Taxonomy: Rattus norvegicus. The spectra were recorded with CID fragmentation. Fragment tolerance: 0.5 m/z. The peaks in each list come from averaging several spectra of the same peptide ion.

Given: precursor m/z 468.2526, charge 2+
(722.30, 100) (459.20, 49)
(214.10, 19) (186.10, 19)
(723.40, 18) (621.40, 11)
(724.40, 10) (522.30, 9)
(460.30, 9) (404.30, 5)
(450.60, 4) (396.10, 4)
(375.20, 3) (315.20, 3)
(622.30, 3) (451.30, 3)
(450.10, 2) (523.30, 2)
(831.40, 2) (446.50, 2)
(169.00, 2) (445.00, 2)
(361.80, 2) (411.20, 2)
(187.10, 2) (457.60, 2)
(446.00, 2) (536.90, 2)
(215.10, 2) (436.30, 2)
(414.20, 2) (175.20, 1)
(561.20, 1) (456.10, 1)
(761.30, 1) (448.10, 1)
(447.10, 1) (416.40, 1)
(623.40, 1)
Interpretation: NVTVM[Oxidation]SLR
Estimated confidence: confident
Other contenders: none
Modifications: oxidation on M5 | Calculated monoisotopic mass: 934.4906 Da | Intensity explained: 79% | Bonds covered: 5 of 7 | From protein: Leucine-rich repeat-containing protein 7 (Lrrc7, P70587) | Position in protein: 346-353
Marked peaks:
186.10  a2
214.10  b2
315.20  b3
361.80  y6^2
375.20  y3
396.10  b4-H2O
411.20  y7^2
414.20  b4
459.20  precursor-H2O^2
522.30  y4
523.30  y4 M+1
621.40  y5
622.30  y5 M+1
722.30  y6
723.40  y6 M+1